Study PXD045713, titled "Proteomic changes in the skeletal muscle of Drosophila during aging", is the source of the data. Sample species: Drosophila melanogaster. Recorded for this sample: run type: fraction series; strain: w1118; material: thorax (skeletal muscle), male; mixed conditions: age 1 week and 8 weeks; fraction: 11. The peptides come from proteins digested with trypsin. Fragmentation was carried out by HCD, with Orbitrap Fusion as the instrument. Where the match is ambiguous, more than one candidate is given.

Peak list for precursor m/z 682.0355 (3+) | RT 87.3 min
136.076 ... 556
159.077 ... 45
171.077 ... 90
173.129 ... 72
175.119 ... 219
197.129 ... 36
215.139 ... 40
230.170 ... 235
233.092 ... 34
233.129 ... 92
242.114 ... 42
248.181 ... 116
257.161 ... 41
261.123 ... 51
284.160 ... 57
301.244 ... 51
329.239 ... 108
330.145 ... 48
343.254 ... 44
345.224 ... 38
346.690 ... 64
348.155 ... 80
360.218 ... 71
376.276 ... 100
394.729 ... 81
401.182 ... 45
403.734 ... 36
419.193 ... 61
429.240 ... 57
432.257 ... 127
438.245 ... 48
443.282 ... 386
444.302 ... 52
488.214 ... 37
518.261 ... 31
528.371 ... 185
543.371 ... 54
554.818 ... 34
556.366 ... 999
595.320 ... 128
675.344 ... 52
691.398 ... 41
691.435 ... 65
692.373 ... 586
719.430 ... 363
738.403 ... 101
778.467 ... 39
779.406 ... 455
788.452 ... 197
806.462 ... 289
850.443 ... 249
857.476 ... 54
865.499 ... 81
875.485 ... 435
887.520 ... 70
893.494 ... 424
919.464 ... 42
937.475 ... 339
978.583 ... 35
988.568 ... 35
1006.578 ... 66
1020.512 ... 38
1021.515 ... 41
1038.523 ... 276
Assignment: (tmt)-VNLYSSLTSASPYSAVR
Est. probability: 99%
Runners-up: -
PTMs: a TMT 6/10/11-plex tag on the N-terminus | Chemical formula: C88[13C]4H147N22[15N]O29 | Calculated monoisotopic mass: 2043.0840 Da | Precursor error: +0.3 ppm | Explained intensity: 85% | Backbone bonds with an ion: 15 of 16 | Neutral mass: 2043.085 Da | Stretches of unproven order: A15-V16
Peak labels: Imm-Y 136.076, int(SA) 159.077, y1 175.119, int(LT-H2O) 197.129, int(LT) 215.139, intact tag 230.170, int(PY-CO) 233.129, y2-NH3 257.161, int(PY) 261.123, a1 301.244, b1 329.239, int(SPY-H2O) 330.145, y3 345.224, y6(2+) 346.690, int(SPY) 348.155, int(ASPY) 419.193, y4 432.257, b2 443.282, int(PYSAV) 518.261, a3 528.371, b3 556.366, y5 595.320, y6-NH3 675.344, a4 691.435, y6 692.373, b4 719.430, a5 778.467, y7 779.406, b5-H2O 788.452, b5 806.462, y8 850.443, a6 865.499, b6-H2O 875.485, b6 893.494, y9-H2O 919.464, y9 937.475, a7 978.583, b7-H2O 988.568, b7 1006.578, y10-H2O 1020.512, y10-H2O 13C 1021.515, y10 1038.523